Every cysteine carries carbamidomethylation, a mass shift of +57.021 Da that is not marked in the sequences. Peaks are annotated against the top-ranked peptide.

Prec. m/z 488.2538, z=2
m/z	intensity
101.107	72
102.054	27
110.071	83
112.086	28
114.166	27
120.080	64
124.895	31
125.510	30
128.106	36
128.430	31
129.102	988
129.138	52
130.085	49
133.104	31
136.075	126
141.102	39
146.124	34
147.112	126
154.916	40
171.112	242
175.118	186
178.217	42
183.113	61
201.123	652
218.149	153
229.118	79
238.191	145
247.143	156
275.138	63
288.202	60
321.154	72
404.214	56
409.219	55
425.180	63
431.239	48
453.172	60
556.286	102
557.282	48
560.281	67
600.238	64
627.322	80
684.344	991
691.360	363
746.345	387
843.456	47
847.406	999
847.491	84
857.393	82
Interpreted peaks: 101.107 -> a1 | 112.086 -> immonium R-NH3 | 120.080 -> immonium F | 136.075 -> immonium Y | 175.118 -> y1 | 275.138 -> b2-NH3 | 321.154 -> y2-NH3 | 409.219 -> y3 | 556.286 -> y4 | 627.322 -> y5 | 684.344 -> y6 | 847.406 -> y7
Sequences that fit:
#1 KYGAFAYR: confident, 99%
Theoretical neutral mass: 974.4974 Da; Backbone bonds with an ion: 6 of 7; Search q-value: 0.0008; Protein match: Candidate murein polymerase Glycosyltransferase family 51 (Fjoh_0829, A5FLR4); Protein positions: 143-150; Residues whose order the peaks leave open: A6-Y7

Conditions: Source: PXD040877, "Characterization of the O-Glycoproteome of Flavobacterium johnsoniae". Sample source (organism): Flavobacterium johnsoniae UW101. The enzyme used for digestion was trypsin. These spectra were measured on Orbitrap Fusion Lumos.